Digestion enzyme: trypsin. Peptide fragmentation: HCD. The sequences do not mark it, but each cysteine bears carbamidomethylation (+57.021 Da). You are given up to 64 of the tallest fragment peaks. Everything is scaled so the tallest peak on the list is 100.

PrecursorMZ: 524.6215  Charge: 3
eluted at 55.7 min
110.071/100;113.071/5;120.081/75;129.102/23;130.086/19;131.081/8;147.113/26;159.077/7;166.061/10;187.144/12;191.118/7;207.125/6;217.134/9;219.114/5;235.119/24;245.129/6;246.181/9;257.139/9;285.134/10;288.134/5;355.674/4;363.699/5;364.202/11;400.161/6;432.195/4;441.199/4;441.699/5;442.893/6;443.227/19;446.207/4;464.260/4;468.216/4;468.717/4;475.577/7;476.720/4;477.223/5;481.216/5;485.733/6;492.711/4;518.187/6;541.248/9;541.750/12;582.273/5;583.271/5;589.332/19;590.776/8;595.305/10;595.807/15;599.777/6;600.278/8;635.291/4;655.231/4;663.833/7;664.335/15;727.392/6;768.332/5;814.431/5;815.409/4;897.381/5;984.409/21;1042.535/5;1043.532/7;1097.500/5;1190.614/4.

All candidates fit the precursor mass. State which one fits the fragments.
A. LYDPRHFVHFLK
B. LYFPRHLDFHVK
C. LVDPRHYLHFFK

B, i.e. LYFPRHLDFHVK. Matched ions (b and y): 2 for A, 7 for B and 1 for C.

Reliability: near certain, 99%
Assignments: 110.071 (H immonium), 120.081 (F immonium), 129.102 (y1-H2O), 130.086 (y1-NH3), 147.113 (y1), 246.181 (y2), 257.139 (y4-NH3 2+), 400.161 (internal DFH), 464.260 (b7 2+), 595.305 (b9 2+), 595.807 (b9 2+ M+1), 663.833 (b10 2+), 814.431 (b6), 1042.535 (b8)